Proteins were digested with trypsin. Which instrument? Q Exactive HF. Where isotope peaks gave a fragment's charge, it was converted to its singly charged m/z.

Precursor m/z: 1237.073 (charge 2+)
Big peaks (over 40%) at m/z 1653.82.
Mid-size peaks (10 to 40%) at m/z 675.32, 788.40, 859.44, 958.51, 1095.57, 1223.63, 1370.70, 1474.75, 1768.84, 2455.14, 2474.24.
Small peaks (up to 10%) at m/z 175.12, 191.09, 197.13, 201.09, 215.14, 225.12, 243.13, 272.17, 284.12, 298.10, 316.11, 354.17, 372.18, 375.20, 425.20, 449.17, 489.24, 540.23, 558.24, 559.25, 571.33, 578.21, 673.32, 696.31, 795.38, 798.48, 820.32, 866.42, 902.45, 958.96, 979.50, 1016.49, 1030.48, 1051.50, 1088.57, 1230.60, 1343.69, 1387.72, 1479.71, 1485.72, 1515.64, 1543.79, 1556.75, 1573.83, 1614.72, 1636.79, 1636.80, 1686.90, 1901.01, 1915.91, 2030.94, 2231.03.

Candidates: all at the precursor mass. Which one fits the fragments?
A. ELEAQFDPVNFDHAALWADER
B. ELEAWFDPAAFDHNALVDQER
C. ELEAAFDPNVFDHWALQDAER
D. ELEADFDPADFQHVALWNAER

D, i.e. ELEADFDPADFQHVALWNAER. Number of matched b and y ions: 6 for A, 7 for B, 7 for C and 22 for D.

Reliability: very strong
Matched peaks: y14 (1653.82), y7 (859.44), y9 (1095.57), y11 (1370.70), y15 (1768.84), y8 (958.51), y5 (675.32), y6 (788.40), y10 (1223.63), y12 (1485.72), y1 (175.12), y4 (489.24), b3-H2O (354.17), y13 (1556.75), PADFQH internal (696.31), b5-H2O (540.23), b3 (372.18), y14-NH3 (1636.79), a2 (215.14), b2 (243.13), b2-H2O (225.12), DPA internal (284.12), EAD internal (316.11), y17 (2030.94), PADFQ internal (559.25), b4-H2O (425.20), y3 (375.20), b5 (558.24), EA internal (201.09), EAD-H2O internal (298.10), b14 (1614.72), ADFD internal (449.17), b13 (1515.64), y16 (1915.91), y19 (2231.03)